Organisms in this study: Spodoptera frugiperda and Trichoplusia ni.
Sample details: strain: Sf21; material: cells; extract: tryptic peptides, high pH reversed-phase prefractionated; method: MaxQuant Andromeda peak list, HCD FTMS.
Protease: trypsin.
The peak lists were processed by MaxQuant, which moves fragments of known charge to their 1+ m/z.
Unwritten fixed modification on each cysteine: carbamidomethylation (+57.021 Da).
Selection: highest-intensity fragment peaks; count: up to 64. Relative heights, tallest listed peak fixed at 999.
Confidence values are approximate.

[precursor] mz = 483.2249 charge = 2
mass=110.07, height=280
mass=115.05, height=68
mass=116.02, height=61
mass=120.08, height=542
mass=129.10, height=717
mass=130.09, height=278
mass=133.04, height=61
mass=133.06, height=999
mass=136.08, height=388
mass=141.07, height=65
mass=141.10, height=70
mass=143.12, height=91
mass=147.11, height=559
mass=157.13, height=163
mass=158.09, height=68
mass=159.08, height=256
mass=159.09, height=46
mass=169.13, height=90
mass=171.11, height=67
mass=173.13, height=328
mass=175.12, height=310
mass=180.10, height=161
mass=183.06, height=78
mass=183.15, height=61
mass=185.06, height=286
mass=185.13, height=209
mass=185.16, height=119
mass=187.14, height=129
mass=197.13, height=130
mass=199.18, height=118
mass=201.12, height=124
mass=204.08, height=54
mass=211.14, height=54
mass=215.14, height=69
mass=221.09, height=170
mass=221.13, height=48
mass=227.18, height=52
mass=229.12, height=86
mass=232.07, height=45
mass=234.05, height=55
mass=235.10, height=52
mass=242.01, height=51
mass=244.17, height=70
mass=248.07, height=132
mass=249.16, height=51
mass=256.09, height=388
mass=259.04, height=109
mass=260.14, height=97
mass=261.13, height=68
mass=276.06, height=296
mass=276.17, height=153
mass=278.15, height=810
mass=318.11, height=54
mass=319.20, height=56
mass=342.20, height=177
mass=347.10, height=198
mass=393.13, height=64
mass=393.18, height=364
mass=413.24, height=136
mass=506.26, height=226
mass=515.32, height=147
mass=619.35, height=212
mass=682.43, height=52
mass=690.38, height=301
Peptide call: DCALIDMK
How sure: confident
Close rivals: none
Modifications: only the fixed ones; Elemental formula: C39H68N10O14S2; Precursor mass error: -0.6 ppm; Stretches of unproven order: D1-C2
Assignments:
- 129.10: y1-18
- 130.09: y1-17
- 133.04: imm C(cam)
- 147.11: y1
- 248.07: a2
- 260.14: y2-18
- 261.13: y2-17
- 276.06: b2
- 278.15: y2
- 342.20: int(LID)
- 347.10: b3
- 393.18: y3
- 413.24: int(ALID)
- 506.26: y4
- 619.35: y5
- 690.38: y6